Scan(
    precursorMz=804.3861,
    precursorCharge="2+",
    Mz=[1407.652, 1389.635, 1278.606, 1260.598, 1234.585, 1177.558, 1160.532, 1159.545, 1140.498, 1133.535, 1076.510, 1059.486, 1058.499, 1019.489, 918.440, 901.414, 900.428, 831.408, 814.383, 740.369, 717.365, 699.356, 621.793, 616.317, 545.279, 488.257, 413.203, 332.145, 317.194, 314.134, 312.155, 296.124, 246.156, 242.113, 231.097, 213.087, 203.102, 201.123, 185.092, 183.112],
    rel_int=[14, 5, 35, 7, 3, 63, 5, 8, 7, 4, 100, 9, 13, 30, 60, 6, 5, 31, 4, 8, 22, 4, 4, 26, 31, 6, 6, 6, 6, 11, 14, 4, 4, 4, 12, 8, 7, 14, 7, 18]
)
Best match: VTETTGTSNTAGGNAAR 99%
PTMs: none
Precursor error: +1.8 ppm
Peptide ends: one end was not made by the enzyme
Order taken from the database: V1-T2, G13-N14, A16-R17
Peak annotations: 183.112 b2-H2O | 185.092 TT-H2O internal | 201.123 b2 | 203.102 TT internal | 213.087 TE-H2O internal | 231.097 TE internal | 246.156 y2 | 312.155 b3-H2O | 314.134 TET-H2O internal | 317.194 y3 | 332.145 TET internal | 413.203 b4-H2O | 488.257 y5 | 545.279 y6 | 616.317 y7 | 699.356 y8-H2O | 717.365 y8 | 814.383 y9-NH3 | 831.408 y9 | 900.428 y10-H2O | 901.414 y10-NH3 | 918.440 y10 | 1019.489 y11 | 1058.499 y12-H2O | 1059.486 y12-NH3 | 1076.510 y12 | 1160.532 y13-NH3 | 1177.558 y13 | 1260.598 y14-H2O | 1278.606 y14 | 1389.635 y15-H2O | 1407.652 y15

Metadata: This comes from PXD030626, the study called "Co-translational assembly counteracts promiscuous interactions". Taxonomy: Saccharomyces cerevisiae. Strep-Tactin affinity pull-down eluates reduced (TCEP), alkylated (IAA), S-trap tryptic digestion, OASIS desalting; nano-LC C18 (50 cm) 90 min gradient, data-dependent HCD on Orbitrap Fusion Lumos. Sample conditions: material: affinity pull-down eluate. The protease here was trypsin. Instrument | Orbitrap Fusion Lumos. The software merged each recognised isotope cluster into one peak at charge 1.